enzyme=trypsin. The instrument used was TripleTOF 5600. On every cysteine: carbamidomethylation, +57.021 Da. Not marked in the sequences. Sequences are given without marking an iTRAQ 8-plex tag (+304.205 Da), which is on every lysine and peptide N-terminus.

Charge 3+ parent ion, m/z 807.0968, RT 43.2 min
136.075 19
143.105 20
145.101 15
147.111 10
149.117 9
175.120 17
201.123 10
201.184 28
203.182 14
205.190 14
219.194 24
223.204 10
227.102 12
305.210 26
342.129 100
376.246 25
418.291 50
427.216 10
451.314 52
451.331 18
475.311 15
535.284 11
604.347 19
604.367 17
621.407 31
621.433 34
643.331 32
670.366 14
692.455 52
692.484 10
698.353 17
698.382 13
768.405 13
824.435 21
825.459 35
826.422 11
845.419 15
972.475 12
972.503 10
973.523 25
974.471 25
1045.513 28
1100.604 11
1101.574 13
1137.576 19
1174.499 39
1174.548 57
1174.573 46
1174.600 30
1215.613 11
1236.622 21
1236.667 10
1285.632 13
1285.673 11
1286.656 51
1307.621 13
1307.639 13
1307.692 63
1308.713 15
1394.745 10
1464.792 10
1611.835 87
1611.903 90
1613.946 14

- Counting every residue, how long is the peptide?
  The peptide has 16 residues.

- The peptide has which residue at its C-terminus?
  Lysine (K).

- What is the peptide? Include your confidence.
  1. TEYFEAEPEDLVAGIK | 99%

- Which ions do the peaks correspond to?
  1174.548 (b7) | 692.455 (y4) | 451.314 (y1) | 621.433 (y3) | 1045.513 (b6) | 305.210 (tag ion) | 974.471 (b5) | 136.075 (imm(Y)) | 698.353 (b3) | 845.419 (b4) | 670.366 (a3)

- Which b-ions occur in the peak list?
  b3, b4, b5, b6 and b7.

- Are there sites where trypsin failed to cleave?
  There are none.

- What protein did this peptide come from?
  ABC transporter domain-containing protein (ABCA3, A0ABI7WLN5), residues 516 to 531.